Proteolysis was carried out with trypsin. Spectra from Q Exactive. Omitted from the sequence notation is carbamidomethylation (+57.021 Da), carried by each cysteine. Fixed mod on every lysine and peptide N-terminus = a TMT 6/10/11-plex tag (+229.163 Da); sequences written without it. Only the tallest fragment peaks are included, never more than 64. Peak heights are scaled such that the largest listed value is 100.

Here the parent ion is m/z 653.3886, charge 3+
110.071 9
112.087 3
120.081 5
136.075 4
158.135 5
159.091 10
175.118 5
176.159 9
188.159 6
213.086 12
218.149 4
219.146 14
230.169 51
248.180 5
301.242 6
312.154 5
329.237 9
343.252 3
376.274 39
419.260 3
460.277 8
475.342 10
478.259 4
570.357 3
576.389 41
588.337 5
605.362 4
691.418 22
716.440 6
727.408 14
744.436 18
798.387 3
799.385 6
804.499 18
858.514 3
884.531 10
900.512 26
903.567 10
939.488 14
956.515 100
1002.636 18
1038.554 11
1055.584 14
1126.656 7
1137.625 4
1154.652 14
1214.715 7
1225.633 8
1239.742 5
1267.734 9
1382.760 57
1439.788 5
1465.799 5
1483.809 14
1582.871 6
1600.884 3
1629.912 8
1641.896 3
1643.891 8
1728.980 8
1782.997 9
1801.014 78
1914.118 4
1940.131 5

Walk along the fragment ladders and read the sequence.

The precursor ion at m/z 653.3886 carries charge 3+, so its neutral mass is 1957.144 Da.

Series: y; read from: C-terminus; start: water plus a proton (19.018):
y1 376.274: +357.256 = K(+229.16)
y2 475.342: +99.068 = V
y3 576.389: +101.047 = T
y4 691.418: +115.029 = D
y5 804.499: +113.081 = L/I
y6 903.567: +99.068 = V
y7 1002.636: +99.069 = V
y9 1214.715: +212.079 = a gap that fits D + P (order open)
y? 1629.912: +415.197 = unidentified residues
MH+ - last y ion: 328.24 = V with the terminal +229.16

b ions: N-terminus first, starting mass one proton (1.007):
b1 329.237: +328.230 = V with the terminal +229.16
b2 460.277: +131.040 = M
b3 588.337: +128.060 = Q
b4 744.436: +156.099 = R
b6 956.515: +212.079 = a gap that fits D + P (order open)
b7 1055.584: +99.069 = V
b8 1154.652: +99.068 = V
b9 1267.734: +113.082 = L/I
b10 1382.760: +115.026 = D
b11 1483.809: +101.049 = T
b12 1582.871: +99.062 = V
Between the last b ion and the whole peptide (MH+ - H2O): 357.27 = K(+229.16)

Combined: VMQR[212.079 Da]VVLDTVK. These steps give only the mass of each gap. Mass does not tell L from I, so L stands for either.

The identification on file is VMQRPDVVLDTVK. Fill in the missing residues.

PD weighs 212.080, for the gap of 212.079.
Total: 1957.144 Da calculated, 1957.144 Da from the precursor.

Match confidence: very high, 99%
Annotated peaks: 956.515 [b6]; 1382.760 [b10]; 230.169 [tag ion]; 576.389 [y3]; 376.274 [y1]; 691.418 [y4]; 1002.636 [y7]; 804.499 [y5]; 744.436 [b4]; 1483.809 [b11]; 1154.652 [b8]; 939.488 [b6-NH3]; 727.408 [b4-NH3]; 1055.584 [b7]; 213.086 [int PD]; 1038.554 [b7-NH3]; 903.567 [y6]; 475.342 [y2]; 329.237 [b1]; 1267.734 [b9]; 1629.912 [y12]; 460.277 [b2]; 1214.715 [y9]; 1126.656 [a8]; 301.242 [a1]; 1582.871 [b12]; 716.440 [a4]; 588.337 [b3]; 1465.799 [b11-H2O]; 1239.742 [a9]; 312.154 [int PDV]; 1137.625 [b8-NH3]; 112.087 [immonium R-NH3]